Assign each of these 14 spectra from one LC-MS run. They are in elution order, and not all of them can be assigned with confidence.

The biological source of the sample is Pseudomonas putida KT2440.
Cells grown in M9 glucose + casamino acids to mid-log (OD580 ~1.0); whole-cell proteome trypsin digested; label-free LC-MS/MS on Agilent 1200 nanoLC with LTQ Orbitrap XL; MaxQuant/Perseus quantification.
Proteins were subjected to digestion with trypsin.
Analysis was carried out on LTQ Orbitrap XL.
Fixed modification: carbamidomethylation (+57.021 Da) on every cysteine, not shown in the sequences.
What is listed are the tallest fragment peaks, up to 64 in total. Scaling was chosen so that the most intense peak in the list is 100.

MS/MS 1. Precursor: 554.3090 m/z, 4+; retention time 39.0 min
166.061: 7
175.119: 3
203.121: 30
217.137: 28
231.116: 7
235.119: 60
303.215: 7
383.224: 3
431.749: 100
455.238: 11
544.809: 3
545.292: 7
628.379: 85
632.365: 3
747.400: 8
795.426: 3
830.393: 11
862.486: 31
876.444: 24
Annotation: no ion series assigned
Best hit: no confident match
Precursor neutral mass: 2213.207 Da

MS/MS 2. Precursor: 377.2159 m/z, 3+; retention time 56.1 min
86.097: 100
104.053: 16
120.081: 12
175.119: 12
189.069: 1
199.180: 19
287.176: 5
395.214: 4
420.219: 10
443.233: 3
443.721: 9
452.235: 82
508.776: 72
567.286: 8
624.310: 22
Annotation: {"y1": 175.119, "y4^2": 287.176, "y6^2": 395.214, "y7^2": 452.235, "y8^2": 508.776, "y3-NH3": 443.233, "y7-NH3^2": 443.721, "a2": 199.180, "imm L/I": 86.097}
Best hit: ILNSELRER
Conf.: good, 95%
Lower-ranked matches: none close
Formula: C47H84N16O16 | Precursor neutral mass: 1128.626 Da

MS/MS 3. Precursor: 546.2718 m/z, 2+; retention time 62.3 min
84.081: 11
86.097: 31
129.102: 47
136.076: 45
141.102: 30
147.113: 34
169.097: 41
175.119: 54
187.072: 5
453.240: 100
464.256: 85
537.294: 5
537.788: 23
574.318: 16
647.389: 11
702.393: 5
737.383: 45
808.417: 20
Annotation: {"y1": 147.113, "y6": 574.318, "y7": 737.383, "y8": 808.417, "y9^2": 453.240, "b2": 187.072, "y1-H2O": 129.102, "PA-CO internal": 141.102, "PA internal": 169.097, "imm K-NH3": 84.081, "imm L/I": 86.097, "imm Y": 136.076}
Best hit: ADPAYGEGIAK
Conf.: good, 95%
Lower-ranked matches: none close
Formula: C48H74N12O17 | Precursor neutral mass: 1090.529 Da

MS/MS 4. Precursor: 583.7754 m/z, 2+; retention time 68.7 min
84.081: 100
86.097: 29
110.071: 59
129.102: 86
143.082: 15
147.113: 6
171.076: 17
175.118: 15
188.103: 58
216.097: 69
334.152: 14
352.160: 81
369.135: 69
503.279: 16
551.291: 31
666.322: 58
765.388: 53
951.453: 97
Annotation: {"y1": 175.118, "y5": 551.291, "y6": 666.322, "y7": 765.388, "y9": 951.453, "b2": 216.097, "a2": 188.103}
Best hit: NTGEVDTFGAR
Conf.: firm, 98%
Lower-ranked matches: none close
Formula: C48H75N15O19 | Precursor neutral mass: 1165.536 Da

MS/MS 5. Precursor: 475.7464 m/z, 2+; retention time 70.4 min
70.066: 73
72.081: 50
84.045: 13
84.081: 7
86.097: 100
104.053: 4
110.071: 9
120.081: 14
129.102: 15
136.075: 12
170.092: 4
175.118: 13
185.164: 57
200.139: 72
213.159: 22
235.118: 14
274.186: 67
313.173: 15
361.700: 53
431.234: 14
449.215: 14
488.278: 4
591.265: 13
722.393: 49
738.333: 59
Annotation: {"y1": 175.118, "y4": 431.234, "y5": 591.265, "y6": 738.333, "b2": 213.159, "a2": 185.164, "imm V": 72.081, "imm Q-NH3": 84.045, "imm L/I": 86.097, "imm F": 120.081}
Best hit: IVFCGAQR
Conf.: good, 90%
Lower-ranked matches: none close
Formula: C41H67N13O11S | Precursor neutral mass: 949.478 Da

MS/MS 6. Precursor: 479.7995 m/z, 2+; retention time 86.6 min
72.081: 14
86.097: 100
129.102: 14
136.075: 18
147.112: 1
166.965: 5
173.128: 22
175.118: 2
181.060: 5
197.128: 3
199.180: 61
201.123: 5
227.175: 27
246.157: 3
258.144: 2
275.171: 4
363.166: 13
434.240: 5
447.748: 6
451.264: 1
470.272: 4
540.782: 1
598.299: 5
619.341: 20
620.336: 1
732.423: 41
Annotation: {"y1": 147.112, "y2": 275.171, "y6": 619.341, "y7": 732.423, "b2": 227.175, "y1-H2O": 129.102, "y2-NH3": 258.144, "a2": 199.180, "TV-CO internal": 173.128, "TV internal": 201.123, "imm V": 72.081, "imm L/I": 86.097}
Best hit: LLLGSTVQK
Conf.: fair, 75%
Lower-ranked matches: none close
Precursor neutral mass: 957.584 Da

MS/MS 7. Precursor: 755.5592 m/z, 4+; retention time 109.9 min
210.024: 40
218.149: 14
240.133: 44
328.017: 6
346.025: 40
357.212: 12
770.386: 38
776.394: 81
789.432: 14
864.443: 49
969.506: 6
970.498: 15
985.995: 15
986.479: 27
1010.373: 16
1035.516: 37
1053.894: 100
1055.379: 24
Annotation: no ion series assigned
Best hit: none found
Precursor neutral mass: 3018.208 Da

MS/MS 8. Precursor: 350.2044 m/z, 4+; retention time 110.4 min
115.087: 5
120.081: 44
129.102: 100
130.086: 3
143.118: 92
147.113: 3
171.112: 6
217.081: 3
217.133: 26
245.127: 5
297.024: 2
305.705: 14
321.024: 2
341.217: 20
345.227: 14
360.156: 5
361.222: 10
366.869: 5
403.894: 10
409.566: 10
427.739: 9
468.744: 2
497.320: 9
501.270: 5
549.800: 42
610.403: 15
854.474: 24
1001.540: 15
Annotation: {"y1": 147.113, "b3": 341.217, "b6": 610.403, "y1-H2O": 129.102, "y1-NH3": 130.086}
Best hit: NLLVGLANEVDLK
Conf.: tentative, 55%
Lower-ranked matches: GLKPFEDLRPPK with an M+1 precursor - speculative, 10%; GLKPFDELRPPK with an M+1 precursor - speculative, 5%
More than one peptide fits the precursor and some of the fragments.
Precursor neutral mass: 1396.788 Da

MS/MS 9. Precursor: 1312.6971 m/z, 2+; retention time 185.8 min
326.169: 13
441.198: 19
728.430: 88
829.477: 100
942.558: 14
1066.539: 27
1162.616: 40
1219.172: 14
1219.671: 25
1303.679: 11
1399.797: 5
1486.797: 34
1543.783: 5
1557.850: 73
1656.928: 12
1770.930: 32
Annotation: no ion series assigned
Best hit: no reliable match
Precursor neutral mass: 2623.380 Da

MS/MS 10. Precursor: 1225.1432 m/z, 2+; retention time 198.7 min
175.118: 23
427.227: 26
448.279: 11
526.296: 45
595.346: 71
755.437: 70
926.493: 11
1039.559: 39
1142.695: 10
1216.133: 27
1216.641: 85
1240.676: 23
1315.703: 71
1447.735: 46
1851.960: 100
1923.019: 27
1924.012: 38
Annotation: {"y4": 448.279, "y5": 595.346, "y10": 1240.676, "y16": 1851.960, "y16^2": 926.493, "y17": 1923.019, "b4": 427.227, "b5": 526.296, "precursor-NH3^2": 1216.133, "precursor-NH3^2 13C": 1216.641, "y17 13C": 1924.012}
Best hit: ALQNVAPSQLADRNLFDFTSLK with an M+1 precursor
Conf.: good, 90%
Lower-ranked matches: none close
Formula: C109H174N30O34 | Precursor neutral mass: 2448.272 Da (M+1 peak)

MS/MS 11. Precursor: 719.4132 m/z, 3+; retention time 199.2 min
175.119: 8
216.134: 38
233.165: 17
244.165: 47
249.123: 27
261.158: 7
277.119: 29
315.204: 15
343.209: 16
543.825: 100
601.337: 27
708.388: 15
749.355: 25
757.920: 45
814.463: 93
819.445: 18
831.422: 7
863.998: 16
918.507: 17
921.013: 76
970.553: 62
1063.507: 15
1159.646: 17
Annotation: {"y1": 175.119, "y9^2": 543.825, "y10^2": 601.337, "y12^2": 708.388, "y13^2": 757.920, "y14^2": 814.463, "y15^2": 863.998, "y16^2": 921.013, "y17^2": 970.553, "b2": 216.134, "b3": 315.204, "FI-CO internal": 233.165, "FI internal": 261.158}
Best hit: SKVNVLVVDDAPFIRDLVR with an M+1 precursor
Conf.: good, 90%
Lower-ranked matches: none close
Formula: C97H163N27O28 | Precursor neutral mass: 2155.218 Da (M+1 peak)

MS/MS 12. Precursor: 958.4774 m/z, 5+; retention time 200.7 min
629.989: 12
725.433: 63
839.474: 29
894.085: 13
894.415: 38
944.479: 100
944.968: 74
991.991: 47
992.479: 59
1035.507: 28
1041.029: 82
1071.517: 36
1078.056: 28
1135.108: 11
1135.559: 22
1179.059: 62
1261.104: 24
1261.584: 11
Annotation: no ion series assigned
Best hit: unassigned
Precursor neutral mass: 4787.351 Da

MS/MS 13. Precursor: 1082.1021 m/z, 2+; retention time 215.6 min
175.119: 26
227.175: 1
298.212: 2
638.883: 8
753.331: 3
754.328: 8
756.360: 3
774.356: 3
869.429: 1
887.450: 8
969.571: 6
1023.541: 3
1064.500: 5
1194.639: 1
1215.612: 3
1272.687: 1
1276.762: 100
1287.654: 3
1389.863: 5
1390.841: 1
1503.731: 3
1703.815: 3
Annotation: {"y1": 175.119, "y9": 969.571, "y12": 1276.762, "y12^2": 638.883, "y13": 1389.863, "b8": 774.356, "b9": 887.450, "b12": 1194.639, "b8-H2O": 756.360, "b9-H2O": 869.429, "II internal": 227.175}
Best hit: AEGLSSTQLPPLPATEIIGLR
Conf.: tentative, 60%
Lower-ranked matches: none close
Precursor neutral mass: 2162.190 Da

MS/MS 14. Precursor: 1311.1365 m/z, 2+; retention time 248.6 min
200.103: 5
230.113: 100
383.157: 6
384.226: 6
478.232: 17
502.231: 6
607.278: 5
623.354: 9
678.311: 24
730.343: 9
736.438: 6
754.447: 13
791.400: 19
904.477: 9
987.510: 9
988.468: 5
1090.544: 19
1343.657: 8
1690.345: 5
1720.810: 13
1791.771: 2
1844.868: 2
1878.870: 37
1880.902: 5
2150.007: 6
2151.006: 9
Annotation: no ion series assigned
Best hit: unassigned
Precursor neutral mass: 2620.258 Da